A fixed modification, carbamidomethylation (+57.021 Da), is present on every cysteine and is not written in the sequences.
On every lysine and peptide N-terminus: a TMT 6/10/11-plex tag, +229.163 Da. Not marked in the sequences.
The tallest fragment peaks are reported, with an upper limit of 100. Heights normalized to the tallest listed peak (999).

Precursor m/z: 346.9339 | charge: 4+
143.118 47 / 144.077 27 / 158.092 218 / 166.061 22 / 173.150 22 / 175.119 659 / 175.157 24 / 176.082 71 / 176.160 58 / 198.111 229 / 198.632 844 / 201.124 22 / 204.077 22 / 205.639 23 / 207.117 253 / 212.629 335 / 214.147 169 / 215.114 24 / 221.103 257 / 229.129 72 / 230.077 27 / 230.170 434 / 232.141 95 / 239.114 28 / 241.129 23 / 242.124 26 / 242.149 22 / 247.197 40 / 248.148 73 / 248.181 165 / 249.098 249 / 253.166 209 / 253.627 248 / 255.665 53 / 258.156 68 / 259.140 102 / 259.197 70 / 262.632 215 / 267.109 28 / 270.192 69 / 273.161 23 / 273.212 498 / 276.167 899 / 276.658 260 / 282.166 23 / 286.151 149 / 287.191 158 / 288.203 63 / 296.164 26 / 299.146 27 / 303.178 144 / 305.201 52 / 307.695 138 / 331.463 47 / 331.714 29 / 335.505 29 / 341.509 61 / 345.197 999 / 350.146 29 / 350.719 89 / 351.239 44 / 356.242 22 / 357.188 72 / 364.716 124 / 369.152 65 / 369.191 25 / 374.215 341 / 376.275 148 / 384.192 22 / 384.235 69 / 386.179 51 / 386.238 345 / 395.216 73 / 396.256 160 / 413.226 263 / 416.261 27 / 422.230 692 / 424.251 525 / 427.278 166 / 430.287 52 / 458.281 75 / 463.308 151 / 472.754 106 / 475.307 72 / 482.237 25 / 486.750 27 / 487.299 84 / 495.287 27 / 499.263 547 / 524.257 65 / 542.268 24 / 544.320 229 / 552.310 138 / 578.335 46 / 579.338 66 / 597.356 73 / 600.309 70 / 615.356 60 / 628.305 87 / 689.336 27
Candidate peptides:
1. DLRNDEHTR	firm
Modified residues: only the fixed ones | Elemental formula: C53[13C]4H94N19[15N]O20 | Calculated mass: 1383.7058 Da | Share of listed intensity explained: 43% | Source protein: Transforming protein RhoA (RHOA, P61586) | Organism: Homo sapiens | Neutral mass: 1383.706 Da
Labelled peaks: 158.092: y1-17, 175.119: y1, 198.111: y3-18^2, 207.117: y3^2, 230.170: whole tag, 258.156: y2-18, 259.140: y2-17, 262.632: y4-18^2, 276.167: y2, 307.695: b3^2, 345.197: b1, 364.716: b4^2, 384.235: int. LRN, 386.179: int. RND, 395.216: y3-18, 413.226: y3, 422.230: b5^2, 430.287: a2, 458.281: b2, 486.750: b6^2, 499.263: int. LRND, 524.257: y4-18, 542.268: y4, 597.356: b3-17
Probable second peptide in the scan: GHAGLAGAR [z=3] - 303.178: y3, 374.215: y4, 424.251: b2, 487.299: y5, 495.287: b3, 544.320: y6, 552.310: b4, 615.356: y7

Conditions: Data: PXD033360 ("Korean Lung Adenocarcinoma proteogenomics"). This one is from Homo sapiens. The sample: material: lung tissue; clinical group: never-smoker lung adenocarcinoma without EGFR or ALK alteration; extract: tryptic peptides, high-pH reversed-phase fraction, global proteome; fraction: 14. The sample was digested using trypsin. Run on Q Exactive, fragmented with HCD.